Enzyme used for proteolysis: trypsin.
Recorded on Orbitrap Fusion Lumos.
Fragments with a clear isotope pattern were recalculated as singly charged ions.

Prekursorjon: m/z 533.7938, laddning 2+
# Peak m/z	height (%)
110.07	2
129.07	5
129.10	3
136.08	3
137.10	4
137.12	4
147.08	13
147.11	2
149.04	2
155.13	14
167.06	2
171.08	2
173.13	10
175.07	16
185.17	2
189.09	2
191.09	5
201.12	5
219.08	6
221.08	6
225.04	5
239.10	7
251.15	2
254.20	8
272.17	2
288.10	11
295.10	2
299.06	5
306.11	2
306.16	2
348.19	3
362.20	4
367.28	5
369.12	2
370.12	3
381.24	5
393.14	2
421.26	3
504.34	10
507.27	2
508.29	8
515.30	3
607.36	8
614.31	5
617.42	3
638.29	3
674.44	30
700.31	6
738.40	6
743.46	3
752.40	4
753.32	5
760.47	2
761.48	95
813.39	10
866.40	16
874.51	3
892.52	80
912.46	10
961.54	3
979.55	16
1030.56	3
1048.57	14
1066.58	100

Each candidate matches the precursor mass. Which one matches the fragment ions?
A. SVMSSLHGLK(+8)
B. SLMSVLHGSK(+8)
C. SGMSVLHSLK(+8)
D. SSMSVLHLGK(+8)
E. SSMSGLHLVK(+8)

E, which is SSMSGLHLVK(+8). Matching the b and y ions to the spectrum gives 3 for A, 4 for B, 3 for C, 10 for D and 16 for E.

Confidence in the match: very strong, 99%
Matched peaks: 155.13 is y1 +K(+8), 254.20 is y2 +V, 367.28 is y3 +L, 504.34 is y4 +H, 617.42 is y5 +L, 674.44 is y6 +G, 761.48 is y7 +S, 381.24 is y7 2+, 892.52 is y8 +M, 979.55 is y9 +S, 175.07 is b2 +SS, 306.11 is b3 +M, 393.14 is b4 +S, 700.31 is b7 +GLH, 813.39 is b8 +L, 912.46 is b9 +V, 137.12 is y1-H2O, 743.46 is y7-H2O, 874.51 is y8-H2O, 961.54 is y9-H2O, 288.10 is b3-H2O, 147.08 is a2, 1066.58 is prec, 191.09 is int. SM-CO, 219.08 is int. SM, 251.15 is int. LH, 421.26 is int. GLHL, 110.07 is Imm-H